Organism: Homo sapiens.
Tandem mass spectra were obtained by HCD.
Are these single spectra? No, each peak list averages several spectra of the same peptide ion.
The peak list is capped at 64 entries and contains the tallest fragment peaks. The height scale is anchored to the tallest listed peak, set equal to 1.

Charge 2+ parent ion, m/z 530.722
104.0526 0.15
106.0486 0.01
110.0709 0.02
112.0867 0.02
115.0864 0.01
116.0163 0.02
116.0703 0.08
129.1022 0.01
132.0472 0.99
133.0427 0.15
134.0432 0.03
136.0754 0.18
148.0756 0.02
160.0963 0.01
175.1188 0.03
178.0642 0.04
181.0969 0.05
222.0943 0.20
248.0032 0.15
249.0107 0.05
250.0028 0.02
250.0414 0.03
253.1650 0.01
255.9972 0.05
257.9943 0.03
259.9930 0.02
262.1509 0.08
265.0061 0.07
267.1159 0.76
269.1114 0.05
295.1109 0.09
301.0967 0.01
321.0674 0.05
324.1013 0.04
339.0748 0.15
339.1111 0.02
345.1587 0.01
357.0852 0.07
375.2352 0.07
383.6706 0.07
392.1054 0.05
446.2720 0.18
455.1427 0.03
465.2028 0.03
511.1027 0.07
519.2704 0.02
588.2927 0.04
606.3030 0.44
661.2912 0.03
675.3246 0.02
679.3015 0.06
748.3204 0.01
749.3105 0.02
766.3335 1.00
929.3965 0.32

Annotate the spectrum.
106.05 [y1+ +S], 262.15 [y2+ +R], 375.24 [y3+ +L], 446.27 [y4+ +A], 606.30 [y5+ +C[+57.0215]], 766.33 [y6+ +C[+57.0215]], 383.67 [y6++], 929.40 [y7+ +Y], 465.20 [y7++], 295.11 [b2+ +MY], 455.14 [b3+ +C[+57.0215]], 588.29 [y5-H2O+], 748.32 [y6-H2O+], 749.31 [y6-NH3+], 267.12 [a2+], 321.07 [internal C[+57.0215]C[+57.0215]], 324.10 [internal YC[+57.0215]], 345.16 [internal C[+57.0215]AL], 392.11 [internal C[+57.0215]C[+57.0215]A], 104.05 [imm. M], 112.09 [imm. R-NH3], 133.04 [imm. C(cam)], 136.08 [imm. Y], 134.04 [imm. C(cam) isotope]

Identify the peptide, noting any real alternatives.
* MYC[+57.0215]C[+57.0215]ALRS	0.99

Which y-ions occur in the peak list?
y1, y2, y3, y4, y5, y6 and y7.